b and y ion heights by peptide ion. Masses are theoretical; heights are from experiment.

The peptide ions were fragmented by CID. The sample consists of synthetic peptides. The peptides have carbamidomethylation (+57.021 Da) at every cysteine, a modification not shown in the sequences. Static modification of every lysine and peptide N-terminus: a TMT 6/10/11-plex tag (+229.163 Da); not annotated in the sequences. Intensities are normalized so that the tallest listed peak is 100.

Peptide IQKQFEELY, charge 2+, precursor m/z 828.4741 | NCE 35
343.2543	4	b1
471.3128	3	b2
478.8183	6	b4²⁺
552.3525	10	b5²⁺
616.8738	28	b6²⁺
681.3951	100	b7²⁺
737.9371	72	b8²⁺
956.6293	3	b4
1103.6978	2	b5
1185.6353	3	y7
1232.7404	2	b6
1313.6938	6	y8
1361.7830	1	b7

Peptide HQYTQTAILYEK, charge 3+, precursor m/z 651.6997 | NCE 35
248.1475	1	b2²⁺
334.6945	2	y3²⁺
376.2757	27	y1
391.2365	1	y4²⁺
444.2323	2	b5²⁺
447.7785	2	y5²⁺
495.2877	6	b2
505.3183	44	y2
530.2747	37	b7²⁺
533.8209	1	y7²⁺
586.8167	100	b8²⁺
643.3588	70	b9²⁺
658.3510	1	b3
668.3817	81	y3
724.8904	43	b10²⁺
729.9057	1	y10²⁺
759.3987	1	b4
781.4657	32	y4
789.4117	45	b11²⁺
894.5498	9	y5
1059.5421	2	b7
1172.6261	3	b8

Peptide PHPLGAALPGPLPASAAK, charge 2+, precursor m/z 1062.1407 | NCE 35
376.2757	5	y1
447.3128	4	y2
464.2819	15	b2
518.3500	3	y3
561.3347	2	b3
605.3820	6	y4
674.4187	7	b4
675.9084	2	b12²⁺
676.4191	2	y5
731.4402	7	b5
773.4719	29	y6
802.4773	15	b6
803.4694	5	b15²⁺
830.5034	2	y16²⁺
873.5144	36	b7
874.5065	11	b17²⁺
886.5559	2	y7
983.6087	13	y8
986.5984	68	b8
1040.6301	6	y9
1083.6512	1	b9
1137.6830	100	y10
1140.6727	4	b10
1250.7670	12	y11
1321.8041	8	y12
1350.8096	12	b12
1392.8412	3	y13
1449.8627	7	y14
1518.8994	3	b14
1562.9468	2	y15
1659.9995	15	y16
1676.9685	2	b16
1748.0056	4	b17

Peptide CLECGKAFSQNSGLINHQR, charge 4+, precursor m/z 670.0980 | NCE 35
220.6219	3	y3²⁺
260.8207	1	y6³⁺
277.6433	3	y4²⁺
303.1775	12	y2
334.1854	10	y5²⁺
346.8528	2	y9³⁺
389.5390	1	y10³⁺
390.2009	10	b1
418.5497	2	y11³⁺
419.2381	8	y7²⁺
440.2365	20	y3
462.7541	13	y8²⁺
467.5725	9	y12³⁺
491.2515	2	y13³⁺
503.2849	12	b2
519.7756	22	y9²⁺
554.2794	66	y4
583.8049	8	y10²⁺
603.8224	59	b6²⁺
610.3375	6	y14³⁺
627.3209	44	y11²⁺
629.3447	36	y15³⁺
632.3275	37	b3
639.3409	95	b7²⁺
682.6882	6	y16³⁺
700.8551	8	y12²⁺
712.8752	100	b8²⁺
725.7024	6	y17³⁺
736.3737	9	y13²⁺
756.3912	52	b9²⁺
763.3971	9	y18³⁺
780.4475	21	y6
792.3582	26	b4
820.4205	62	b10²⁺
835.0911	34	b18³⁺
837.4689	52	y7
849.3796	9	b5
877.4420	33	b11²⁺
915.0026	2	y14²⁺
920.9579	13	b12²⁺
924.5010	21	y8
943.5134	9	y15²⁺
949.4687	70	b13²⁺
1006.0107	59	b14²⁺
1023.5287	3	y16²⁺
1038.5439	14	y9
1062.5527	8	b15²⁺
1119.5742	8	b16²⁺
1166.6025	6	y10
1253.6345	2	y11

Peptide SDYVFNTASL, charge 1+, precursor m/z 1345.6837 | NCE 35
432.2292	44	b2
595.2925	57	b3
652.3301	1	y6
694.3609	96	b4
841.4293	75	b5
914.4618	1	y8
955.4723	90	b6
1056.5199	77	b7
1127.5570	100	b8
1214.5891	79	b9

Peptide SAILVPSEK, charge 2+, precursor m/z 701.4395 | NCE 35
317.2022	4	b1
376.2757	17	y1
388.2393	15	b2
501.3234	31	b3
505.3183	4	y2
592.3503	3	y3
614.4075	74	b4
689.4031	100	y4
713.4759	63	b5
788.4716	26	y5
901.5556	26	y6
1014.6396	9	y7
1026.6033	8	b8
1085.6768	5	y8

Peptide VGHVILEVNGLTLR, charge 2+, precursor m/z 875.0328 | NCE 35
288.2030	2	y2
329.2386	50	b1
386.2601	17	b2
386.7374	2	y7²⁺
389.2507	2	y3
489.3027	16	b7²⁺
502.3347	9	y4
507.8008	3	y9²⁺
523.3190	47	b3
538.8369	7	b8²⁺
559.3562	11	y5
564.3428	2	y10²⁺
595.8584	10	b9²⁺
622.3874	66	b4
624.3691	22	b10²⁺
673.3992	21	y6
680.9111	8	b11²⁺
682.4064	6	y12²⁺
710.9172	6	y13²⁺
731.4350	8	b12²⁺
735.4715	45	b5
772.4676	65	y7
787.9770	11	b13²⁺
848.5555	68	b6
901.5101	32	y8
977.5981	42	b7
1014.5942	58	y9
1076.6665	23	b8
1127.6783	100	y10
1190.7095	10	b9
1226.7467	47	y11
1247.7310	7	b10
1360.8149	8	b11
1363.8057	20	y12
1420.8270	50	y13
1461.8627	2	b12
1574.9468	10	b13

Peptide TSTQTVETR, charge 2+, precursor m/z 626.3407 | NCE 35
276.1666	62	y2
303.1663	4	y5²⁺
331.2179	8	b1
367.1956	1	y6²⁺
405.2092	2	y3
417.7194	2	y7²⁺
418.2499	5	b2
461.2354	2	y8²⁺
504.2776	4	y4
519.2976	8	b3
605.3253	20	y5
647.3562	11	b4
733.3839	6	y6
748.4039	15	b5
834.4316	6	y7
847.4723	24	b6
921.4636	18	y8
976.5148	100	b7
1077.5625	14	b8